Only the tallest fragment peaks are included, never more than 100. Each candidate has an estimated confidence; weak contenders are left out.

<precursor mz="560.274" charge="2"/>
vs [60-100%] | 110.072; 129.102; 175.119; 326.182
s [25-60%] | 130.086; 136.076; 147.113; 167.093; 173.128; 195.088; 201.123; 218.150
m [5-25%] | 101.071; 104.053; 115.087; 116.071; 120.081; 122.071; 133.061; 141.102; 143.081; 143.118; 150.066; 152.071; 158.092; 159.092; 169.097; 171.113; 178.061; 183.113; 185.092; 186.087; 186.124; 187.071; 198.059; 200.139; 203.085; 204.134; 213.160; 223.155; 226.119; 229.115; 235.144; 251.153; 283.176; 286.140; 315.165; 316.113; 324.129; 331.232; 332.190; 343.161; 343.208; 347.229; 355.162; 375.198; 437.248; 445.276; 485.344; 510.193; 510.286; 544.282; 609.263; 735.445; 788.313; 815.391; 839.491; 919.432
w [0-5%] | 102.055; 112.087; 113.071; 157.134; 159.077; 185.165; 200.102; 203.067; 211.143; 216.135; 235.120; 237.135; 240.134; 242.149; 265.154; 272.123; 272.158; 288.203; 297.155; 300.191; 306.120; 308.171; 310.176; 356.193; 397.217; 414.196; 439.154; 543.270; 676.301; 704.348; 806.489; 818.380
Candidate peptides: {"TVTWEQGNGK": "99%"}
Molecular formula: C48H74N14O17
Calculated mass: 1118.5356 Da
Cleavages seen: 5 of 9
Organism: Neurospora crassa
Neutral mass: 1118.533 Da
Marked peaks:
101.071: imm(Q)
102.055: imm(E)
129.102: y1-H2O
130.086: y1-NH3
147.113: y1
159.092: imm(W)
173.128: a2
183.113: b2-H2O
186.124: y2-H2O
201.123: b2
204.134: y2
375.198: y4
818.380: y7
919.432: y8

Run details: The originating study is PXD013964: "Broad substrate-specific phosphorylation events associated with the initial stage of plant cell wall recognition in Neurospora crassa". The sample under study is from Neurospora crassa. Sample conditions: strain: FGSC 2489; genotype: wild type; medium: Vogel's salts, pre-grown on 2% sucrose; treatment: glucomannodextrins; dose: 2 mM; time: 2 minute. The proteins underwent trypsin digestion. The mass spectrometer used for acquisition was Q Exactive.